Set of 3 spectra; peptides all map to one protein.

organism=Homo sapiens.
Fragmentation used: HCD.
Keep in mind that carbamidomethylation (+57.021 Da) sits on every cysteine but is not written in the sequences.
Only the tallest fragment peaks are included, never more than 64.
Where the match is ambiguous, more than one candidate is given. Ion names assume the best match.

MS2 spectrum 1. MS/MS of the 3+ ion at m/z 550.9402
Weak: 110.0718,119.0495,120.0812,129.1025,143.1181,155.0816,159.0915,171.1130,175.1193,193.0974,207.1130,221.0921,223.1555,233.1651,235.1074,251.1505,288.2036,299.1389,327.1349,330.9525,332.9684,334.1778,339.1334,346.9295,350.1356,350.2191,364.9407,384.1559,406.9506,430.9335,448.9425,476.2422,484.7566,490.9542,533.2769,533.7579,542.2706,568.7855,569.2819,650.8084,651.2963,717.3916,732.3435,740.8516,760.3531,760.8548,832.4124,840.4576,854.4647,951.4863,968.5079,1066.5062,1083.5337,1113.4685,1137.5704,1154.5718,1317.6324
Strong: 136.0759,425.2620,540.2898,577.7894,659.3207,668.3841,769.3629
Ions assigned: 175.12 is y1; 288.20 is y2; 425.26 is y3; 540.29 is y4; 668.38 is y5; 854.46 is y6; 968.51 is y7; 484.76 is y7²⁺; 1083.53 is y8; 542.27 is y8²⁺; 1154.57 is y9; 577.79 is y9²⁺; 1317.63 is y10; 659.32 is y10²⁺; 740.85 is y11²⁺; 769.36 is y12²⁺; 171.11 is b2; 334.18 is b3; 951.49 is y7-NH3; 476.24 is y7-NH3²⁺; 1066.51 is y8-NH3; 533.76 is y8-NH3²⁺; 568.79 is y9-H2O²⁺; 569.28 is y9-NH3²⁺; 650.81 is y10-NH3²⁺; 732.34 is y11-NH3²⁺; 760.35 is y12-H2O²⁺; 760.85 is y12-NH3²⁺; 143.12 is a2; 193.10 is internal-GY-CO; 207.11 is internal-YA-CO; 221.09 is internal-GY; 223.16 is internal-HL-CO; 235.11 is internal-YA; 251.15 is internal-HL; 299.14 is internal-YY-CO; 327.13 is internal-YY; 350.14 is internal-YAD; 384.16 is internal-GYY; 110.07 is immonium H; 136.08 is immonium Y; 159.09 is immonium W
Call: LGYYADNWKDHLR, 0.99

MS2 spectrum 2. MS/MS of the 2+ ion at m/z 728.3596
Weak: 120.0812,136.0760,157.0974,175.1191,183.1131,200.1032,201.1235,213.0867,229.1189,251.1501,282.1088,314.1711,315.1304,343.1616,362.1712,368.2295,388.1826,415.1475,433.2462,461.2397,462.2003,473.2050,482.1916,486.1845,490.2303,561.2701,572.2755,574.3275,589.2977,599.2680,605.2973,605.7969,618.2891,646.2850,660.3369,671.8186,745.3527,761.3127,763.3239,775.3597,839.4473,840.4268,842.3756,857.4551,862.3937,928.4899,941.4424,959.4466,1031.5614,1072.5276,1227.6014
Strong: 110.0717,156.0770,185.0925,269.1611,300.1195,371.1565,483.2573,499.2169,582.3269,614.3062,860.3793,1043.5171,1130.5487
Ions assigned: 156.08 is y1; 269.16 is y2; 368.23 is y3; 483.26 is y4; 582.33 is y5; 857.46 is y7; 928.49 is y8; 1043.52 is y9; 1130.55 is y10; 1227.60 is y11; 614.31 is y11²⁺; 671.82 is y12²⁺; 229.12 is b2; 599.27 is b6; 251.15 is y2-H2O; 839.45 is y7-H2O; 840.43 is y7-NH3; 605.30 is y11-H2O²⁺; 605.80 is y11-NH3²⁺; 201.12 is a2; 157.10 is internal-PS-CO; 185.09 is internal-PS; 200.10 is internal-AQ; 213.09 is internal-DP; 282.11 is internal-DPS-H2O; 300.12 is internal-DPS; 314.17 is internal-VDV; 315.13 is internal-DAQ; 362.17 is internal-FVD; 371.16 is internal-PSDA; 415.15 is internal-DPSD; 461.24 is internal-FVDV; 462.20 is internal-DAQF; 490.23 is internal-QFVD; 499.22 is internal-PSDAQ; 646.29 is internal-PSDAQF; 110.07 is immonium H; 120.08 is immonium F
Call: LDPSDAQFVDVIH, 0.99

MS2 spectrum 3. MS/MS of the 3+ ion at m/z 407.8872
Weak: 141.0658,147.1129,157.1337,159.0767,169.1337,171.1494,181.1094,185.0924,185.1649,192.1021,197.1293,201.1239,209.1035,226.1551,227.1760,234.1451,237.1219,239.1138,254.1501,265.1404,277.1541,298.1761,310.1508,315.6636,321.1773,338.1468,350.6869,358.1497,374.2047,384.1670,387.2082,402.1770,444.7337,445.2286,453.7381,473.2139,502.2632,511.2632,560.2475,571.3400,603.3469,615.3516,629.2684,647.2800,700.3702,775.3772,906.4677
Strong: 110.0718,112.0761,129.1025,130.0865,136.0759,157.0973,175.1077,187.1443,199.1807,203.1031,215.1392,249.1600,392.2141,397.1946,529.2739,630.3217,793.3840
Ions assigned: 147.11 is y1; 234.15 is y2; 321.18 is y3; 392.21 is y4; 529.27 is y5; 265.14 is y5²⁺; 630.32 is y6; 315.66 is y6²⁺; 793.38 is y7; 397.19 is y7²⁺; 906.47 is y8; 453.74 is y8²⁺; 203.10 is b2; 129.10 is y1-H2O; 130.09 is y1-NH3; 374.20 is y4-H2O; 511.26 is y5-H2O; 775.38 is y7-H2O; 444.73 is y8-H2O²⁺; 445.23 is y8-NH3²⁺; 185.09 is b2-H2O; 298.18 is b3-H2O; 175.11 is a2; 141.07 is internal-AS-H2O; 159.08 is internal-AS; 181.11 is internal-HA-CO; 187.14 is internal-TL-CO; 197.13 is internal-TL-H2O; 199.18 is internal-LI-CO; 209.10 is internal-HA; 215.14 is internal-TL; 227.18 is internal-LI; 239.11 is internal-TH; 249.16 is internal-IY-CO; 277.15 is internal-IY; 310.15 is internal-THA; 384.17 is internal-YTH-H2O; 402.18 is internal-YTH; 473.21 is internal-YTHA; 110.07 is immonium H; 136.08 is immonium Y
Call: TTLIYTHASSK, 0.99

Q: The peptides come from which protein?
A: Lipase member H (LIPH, Q8WWY8).

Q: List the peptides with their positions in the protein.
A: TTLIYTHASSK (113-123), LDPSDAQFVDVIH (193-205), LGYYADNWKDHLR (295-307).

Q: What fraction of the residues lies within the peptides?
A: They cover 37 of 451 residues (8%).